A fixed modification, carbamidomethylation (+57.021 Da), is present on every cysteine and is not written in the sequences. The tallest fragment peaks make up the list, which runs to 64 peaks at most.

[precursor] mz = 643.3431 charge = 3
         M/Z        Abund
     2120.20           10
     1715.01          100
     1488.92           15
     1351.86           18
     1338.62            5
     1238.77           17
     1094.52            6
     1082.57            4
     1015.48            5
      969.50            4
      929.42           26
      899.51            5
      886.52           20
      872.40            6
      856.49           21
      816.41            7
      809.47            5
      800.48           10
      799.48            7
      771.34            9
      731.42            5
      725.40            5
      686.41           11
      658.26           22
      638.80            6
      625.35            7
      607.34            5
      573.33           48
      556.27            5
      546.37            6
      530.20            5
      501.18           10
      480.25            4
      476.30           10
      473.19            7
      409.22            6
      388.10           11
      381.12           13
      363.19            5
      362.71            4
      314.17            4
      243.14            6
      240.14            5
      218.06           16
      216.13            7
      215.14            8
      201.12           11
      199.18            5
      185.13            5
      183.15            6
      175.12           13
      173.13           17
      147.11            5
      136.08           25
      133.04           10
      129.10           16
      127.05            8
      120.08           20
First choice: CRPDQ(deam)LTGLSLLPLSEK (0.70); CR(cit)PDQLTGLSLLPLSEK (0.15)
Localization is not certain.
From protein: Plectin (PLEC, Q15149); Protein positions: 3336-3352
Peak identities, assuming the first: y1 at 147.11, y3 at 363.19, y5 at 573.33, y6 at 686.41, y7 at 799.48, y8 at 886.52, b5 at 658.26, b6 at 771.34, b7 at 872.40, b8 at 929.42, y1-H2O at 129.10, b10-H2O^2+ at 556.27, a1 at 133.04

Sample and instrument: Sample origin: Homo sapiens. Sample conditions: material: laser-microdissected glomeruli (FFPE kidney biopsy). The peptides result from digestion with trypsin.